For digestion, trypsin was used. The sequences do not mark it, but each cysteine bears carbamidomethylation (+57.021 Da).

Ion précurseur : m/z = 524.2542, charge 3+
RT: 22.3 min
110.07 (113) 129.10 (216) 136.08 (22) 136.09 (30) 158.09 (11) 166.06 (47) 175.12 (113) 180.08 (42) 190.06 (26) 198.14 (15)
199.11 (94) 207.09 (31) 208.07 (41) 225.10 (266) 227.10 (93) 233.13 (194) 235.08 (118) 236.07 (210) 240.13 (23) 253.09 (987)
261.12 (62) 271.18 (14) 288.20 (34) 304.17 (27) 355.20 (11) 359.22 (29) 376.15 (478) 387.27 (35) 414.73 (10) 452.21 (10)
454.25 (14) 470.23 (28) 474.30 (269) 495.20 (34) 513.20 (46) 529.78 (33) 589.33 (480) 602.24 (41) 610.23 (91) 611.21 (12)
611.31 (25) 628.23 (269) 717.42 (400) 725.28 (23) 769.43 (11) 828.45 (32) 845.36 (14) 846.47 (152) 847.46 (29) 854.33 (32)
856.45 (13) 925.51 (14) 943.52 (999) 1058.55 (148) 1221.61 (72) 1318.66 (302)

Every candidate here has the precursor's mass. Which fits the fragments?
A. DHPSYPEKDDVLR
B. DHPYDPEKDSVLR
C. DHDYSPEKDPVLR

Candidate B. b and y ions matched in the spectrum: 7 for A, 19 for B and 5 for C.

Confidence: 99%
What each peak is: 175.12: y1 | 288.20: y2 | 387.27: y3 | 474.30: y4 | 589.33: y5 | 717.42: y6 | 359.22: y6++ | 846.47: y7 | 943.52: y8 | 1058.55: y9 | 529.78: y9++ | 1221.61: y10 | 611.31: y10++ | 1318.66: y11 | 253.09: b2 | 513.20: b4 | 628.23: b5 | 725.28: b6 | 854.33: b7 | 158.09: y1-NH3 | 271.18: y2-NH3 | 828.45: y7-H2O | 414.73: y7-H2O++ | 925.51: y8-H2O | 235.08: b2-H2O | 495.20: b4-H2O | 610.23: b5-H2O | 225.10: a2 | 199.11: internal PE-CO | 227.10: internal PE | 233.13: internal PY-CO | 261.12: internal PY | 355.20: internal PEK | 376.15: internal PYD | 470.23: internal DPEK | 602.24: internal PYDPE | 110.07: H immonium | 136.08: Y immonium